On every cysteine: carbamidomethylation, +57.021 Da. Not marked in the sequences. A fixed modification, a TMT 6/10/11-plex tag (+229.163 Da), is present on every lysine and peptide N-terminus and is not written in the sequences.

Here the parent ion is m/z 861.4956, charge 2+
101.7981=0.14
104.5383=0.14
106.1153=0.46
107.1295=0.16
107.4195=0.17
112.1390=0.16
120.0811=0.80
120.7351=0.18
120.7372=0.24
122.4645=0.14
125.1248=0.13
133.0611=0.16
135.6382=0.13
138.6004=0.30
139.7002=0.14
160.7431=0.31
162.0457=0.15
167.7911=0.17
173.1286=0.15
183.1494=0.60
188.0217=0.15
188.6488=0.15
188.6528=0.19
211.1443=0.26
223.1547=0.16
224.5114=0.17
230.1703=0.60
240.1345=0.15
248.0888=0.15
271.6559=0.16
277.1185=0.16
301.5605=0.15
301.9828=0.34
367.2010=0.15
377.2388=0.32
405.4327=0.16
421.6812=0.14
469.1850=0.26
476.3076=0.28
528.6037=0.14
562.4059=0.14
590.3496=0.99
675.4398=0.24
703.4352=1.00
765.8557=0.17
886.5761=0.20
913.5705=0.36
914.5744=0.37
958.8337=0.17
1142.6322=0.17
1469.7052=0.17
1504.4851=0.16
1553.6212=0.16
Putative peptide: FVNLPIFESTVLN (confidence 0.90)
Formula: C79[13C]4H129N16[15N]O22
Precursor error: +9.5 ppm
Share of listed intensity explained: 38%
Cleavages seen: 6 of 12
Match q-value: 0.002
Observed mass: 1720.977 Da
Cleavage: one end was not made by the enzyme
Labelled peaks: 133.06: y1; 377.24: b1; 476.31: b2; 590.35: b3; 703.44: b4; 913.57: b6; 675.44: a4; 120.08: imm. F; 230.17: cleaved tag; 914.57: b6 M+1

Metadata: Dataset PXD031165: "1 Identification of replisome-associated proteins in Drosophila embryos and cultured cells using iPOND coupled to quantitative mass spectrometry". The sample material stems from Drosophila melanogaster. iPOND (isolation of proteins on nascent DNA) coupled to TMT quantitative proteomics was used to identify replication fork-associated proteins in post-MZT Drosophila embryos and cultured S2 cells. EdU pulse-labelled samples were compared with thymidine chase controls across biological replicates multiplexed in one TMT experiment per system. Sample details: material: whole embryos; time: 3-5 h after egg laying (post-MZT); extract: iPOND streptavidin pull-down of EdU-labelled nascent chromatin; multiplexed conditions: EdU pulse and thymidine chase replicates. Proteins were proteolysed with trypsin. Acquired with HCD fragmentation.